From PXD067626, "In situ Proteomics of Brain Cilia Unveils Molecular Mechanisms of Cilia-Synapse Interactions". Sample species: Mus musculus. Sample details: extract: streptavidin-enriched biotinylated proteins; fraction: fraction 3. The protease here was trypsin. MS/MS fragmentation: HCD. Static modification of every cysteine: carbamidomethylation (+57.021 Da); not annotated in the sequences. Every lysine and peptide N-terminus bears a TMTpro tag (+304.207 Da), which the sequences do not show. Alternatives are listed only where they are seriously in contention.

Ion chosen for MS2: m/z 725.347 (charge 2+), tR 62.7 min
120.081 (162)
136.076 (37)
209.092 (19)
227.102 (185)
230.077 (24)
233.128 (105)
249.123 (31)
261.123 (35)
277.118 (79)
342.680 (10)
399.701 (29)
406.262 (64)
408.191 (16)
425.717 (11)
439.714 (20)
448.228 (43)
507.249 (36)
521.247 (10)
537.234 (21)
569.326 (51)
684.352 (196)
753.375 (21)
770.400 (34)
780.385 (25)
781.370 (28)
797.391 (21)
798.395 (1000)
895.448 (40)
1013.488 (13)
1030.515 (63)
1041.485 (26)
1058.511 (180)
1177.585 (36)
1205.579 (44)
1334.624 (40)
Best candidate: TYDNPYFEP
Posterior probability: 99%
Alternative assignments: n/a
PTMs: only the fixed ones; Formula: C62[13C]7H93N11[15N]2O21; Calculated monoisotopic mass: 1448.6785 Da; Intensity explained: 91%; Protein match: MAP kinase-activating death domain protein (Madd, Q80U28); Protein positions: 766-774; Organism: Mus musculus; Observed mass: 1448.679 Da; Order not fixed by the main ion series: none
What each peak is: 120.081 = immonium F | 136.076 = immonium Y | 227.102 = y2-H2O | 230.077 = int(DN) | 233.128 = int(PY-CO) | 249.123 = int(FE-CO) | 261.123 = int(PY) | 277.118 = int(FE) | 406.262 = b1 | 408.191 = int(PYF) | 537.234 = y4-H2O | 569.326 = b2 | 684.352 = b3 | 770.400 = a4 | 780.385 = b4-H2O | 781.370 = b4-NH3 | 798.395 = b4 | 895.448 = b5 | 1030.515 = a6 | 1041.485 = b6-NH3 | 1058.511 = b6 | 1177.585 = a7 | 1205.579 = b7 | 1334.624 = b8